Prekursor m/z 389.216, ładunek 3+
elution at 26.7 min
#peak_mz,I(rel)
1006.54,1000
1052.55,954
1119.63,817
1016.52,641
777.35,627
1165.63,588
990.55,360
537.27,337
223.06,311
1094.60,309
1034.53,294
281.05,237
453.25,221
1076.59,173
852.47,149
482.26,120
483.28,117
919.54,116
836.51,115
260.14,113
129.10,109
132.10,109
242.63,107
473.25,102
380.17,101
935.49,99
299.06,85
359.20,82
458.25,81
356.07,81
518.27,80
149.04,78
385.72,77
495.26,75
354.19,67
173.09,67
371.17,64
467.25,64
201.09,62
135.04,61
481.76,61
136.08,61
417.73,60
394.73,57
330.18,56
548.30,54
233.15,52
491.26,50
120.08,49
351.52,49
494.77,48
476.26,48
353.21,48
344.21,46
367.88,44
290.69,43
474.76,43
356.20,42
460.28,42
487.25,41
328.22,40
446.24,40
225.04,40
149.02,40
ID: AEERRKYTL
Est. probability: 0.99
Next best: -
Formula: C50H84N16O16; Calculated monoisotopic mass: 1164.6251 Da; Matched intensity: 37%; Backbone bonds with an ion: 6 of 8; Taxon: Homo sapiens; Measured neutral mass: 1164.626 Da; Order taken from the database: R4-K6
Assigned peaks: y1 (132.10), immonium Y (136.08), a2 (173.09), b2 (201.09), y2 (233.15), b6²⁺ (385.72), b7-H2O²⁺ (458.25), b7²⁺ (467.25), y7-NH3²⁺ (474.76), y7²⁺ (483.28), y6 (836.51), a8 (1006.54), b8-H2O (1016.52), b8 (1034.53), y8-H2O (1076.59), y8 (1094.60), prec (1165.63)

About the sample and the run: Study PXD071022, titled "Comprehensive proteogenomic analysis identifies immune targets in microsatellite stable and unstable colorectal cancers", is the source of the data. The origin of the sample is Homo sapiens. Conditions of this sample: material: primary tumor tissue (colon); clinical group: colorectal adenocarcinoma; extract: HLA class I peptides (W6/32 immunoprecipitation). No digest: the peptides were measured without adding a protease. Run on Orbitrap Ascend.